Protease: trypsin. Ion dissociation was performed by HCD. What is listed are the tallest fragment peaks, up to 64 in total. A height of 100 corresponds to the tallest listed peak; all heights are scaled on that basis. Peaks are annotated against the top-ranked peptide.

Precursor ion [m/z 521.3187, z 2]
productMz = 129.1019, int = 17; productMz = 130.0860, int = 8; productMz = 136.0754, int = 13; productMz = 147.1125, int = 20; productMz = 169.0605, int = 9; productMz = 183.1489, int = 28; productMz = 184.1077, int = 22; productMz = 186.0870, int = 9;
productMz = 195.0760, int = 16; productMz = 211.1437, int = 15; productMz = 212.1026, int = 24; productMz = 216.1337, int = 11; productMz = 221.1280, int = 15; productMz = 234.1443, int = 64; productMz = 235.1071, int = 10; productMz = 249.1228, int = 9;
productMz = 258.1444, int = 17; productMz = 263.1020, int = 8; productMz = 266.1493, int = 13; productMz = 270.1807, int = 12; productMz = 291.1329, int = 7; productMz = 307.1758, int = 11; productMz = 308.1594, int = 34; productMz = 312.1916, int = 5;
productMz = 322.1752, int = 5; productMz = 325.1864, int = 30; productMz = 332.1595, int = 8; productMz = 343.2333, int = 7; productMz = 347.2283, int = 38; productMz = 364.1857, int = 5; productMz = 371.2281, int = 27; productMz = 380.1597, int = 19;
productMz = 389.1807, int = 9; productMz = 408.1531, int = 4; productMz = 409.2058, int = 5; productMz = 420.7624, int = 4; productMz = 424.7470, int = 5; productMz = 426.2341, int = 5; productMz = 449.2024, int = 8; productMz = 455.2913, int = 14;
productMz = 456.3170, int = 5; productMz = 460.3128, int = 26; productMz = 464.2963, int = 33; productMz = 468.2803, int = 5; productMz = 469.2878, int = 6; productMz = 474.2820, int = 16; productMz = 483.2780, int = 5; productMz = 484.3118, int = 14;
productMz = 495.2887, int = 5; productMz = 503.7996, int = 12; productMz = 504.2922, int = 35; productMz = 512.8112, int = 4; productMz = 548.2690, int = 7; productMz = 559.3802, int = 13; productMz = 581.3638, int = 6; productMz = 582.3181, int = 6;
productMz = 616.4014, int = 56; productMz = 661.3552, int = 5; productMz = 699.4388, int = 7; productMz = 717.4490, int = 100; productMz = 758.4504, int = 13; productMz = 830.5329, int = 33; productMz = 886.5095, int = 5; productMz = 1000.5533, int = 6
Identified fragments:
ion	m/z
y1 +K	147.1125
y2 +S	234.1443
y3 +I	347.2283
y4 +I	460.3128
y5 +V	559.3802
y6 +G	616.4014
y7 +T	717.4490
y8 +L	830.5329
y9²⁺ +P	464.2963
b2 +NP	212.1026
b3 +L	325.1864
b4 +T	426.2341
b6 +GV	582.3181
y1-H2O	129.1019
y1-NH3	130.0860
y2-H2O	216.1337
y7-H2O	699.4388
y9-H2O²⁺	455.2913
b2-NH3	195.0760
b3-H2O	307.1758
b3-NH3	308.1594
b4-NH3	409.2058
a2	184.1077
internal-PL-CO	183.1489
internal-PL	211.1437
internal-TGV	258.1444
internal-GVI	270.1807
internal-PLT	312.1916
internal-LTGV	371.2281
internal-PLTGV	468.2803
internal-PLTGVI	581.3638
Proposed sequence: NPLTGVIISK
Certainty: very strong
Modified residues: none; Molecular formula: C47H84N12O14; Calculated monoisotopic mass: 1040.6230 Da; Bond coverage: 9 of 9; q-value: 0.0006; Measured neutral mass: 1040.623 Da; Order not shown by the fragments: none